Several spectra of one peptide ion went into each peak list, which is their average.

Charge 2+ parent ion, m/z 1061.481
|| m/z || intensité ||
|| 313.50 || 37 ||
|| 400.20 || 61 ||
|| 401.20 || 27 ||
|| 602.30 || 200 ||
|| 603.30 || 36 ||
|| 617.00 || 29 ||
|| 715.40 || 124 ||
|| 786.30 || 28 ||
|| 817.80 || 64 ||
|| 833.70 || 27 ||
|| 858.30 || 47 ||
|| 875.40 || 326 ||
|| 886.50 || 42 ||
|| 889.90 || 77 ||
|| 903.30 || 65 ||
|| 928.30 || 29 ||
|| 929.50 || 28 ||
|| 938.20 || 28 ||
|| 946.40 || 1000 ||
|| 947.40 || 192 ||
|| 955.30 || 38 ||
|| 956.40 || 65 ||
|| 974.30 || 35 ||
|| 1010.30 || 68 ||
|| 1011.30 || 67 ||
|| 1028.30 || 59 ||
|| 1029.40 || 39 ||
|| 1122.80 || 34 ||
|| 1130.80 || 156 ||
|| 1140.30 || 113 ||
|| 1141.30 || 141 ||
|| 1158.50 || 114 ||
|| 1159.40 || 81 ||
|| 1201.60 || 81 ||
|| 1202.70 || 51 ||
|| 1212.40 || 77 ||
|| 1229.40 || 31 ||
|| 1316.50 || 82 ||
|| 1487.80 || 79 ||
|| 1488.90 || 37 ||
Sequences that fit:
1. ETLGSM(ox)GNDAAIAC(cam)LSDQPR - near certain
Modified residues: oxidation on M6 and carbamidomethylation on C14; Elemental formula: C84H140N26O34S2; Theoretical neutral mass: 2120.9467 Da; Backbone bonds with an ion: 11 of 19; Taxon: Schizosaccharomyces pombe
Identified fragments: y8 = 946.40, y7 = 875.40, y5 = 602.30, y8 iso1 = 947.40, y6 = 715.40, b12-H2O = 1158.50, y12 = 1316.50, b12-H2O iso1 = 1159.40, y11 = 1201.60, y14 = 1487.80, y17²⁺ = 889.90, b9-H2O = 903.30, y15²⁺ = 817.80, y3 = 400.20, y11 iso1 = 1202.70, y7-NH3 = 858.30, y14 iso1 = 1488.90, y5 iso1 = 603.30, b10-H2O = 974.30, b13-H2O = 1229.40, b4 = 401.20

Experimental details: Material from Schizosaccharomyces pombe was analysed. Which fragmentation method? CID. MS2 resolution: low (0.5 m/z tolerance).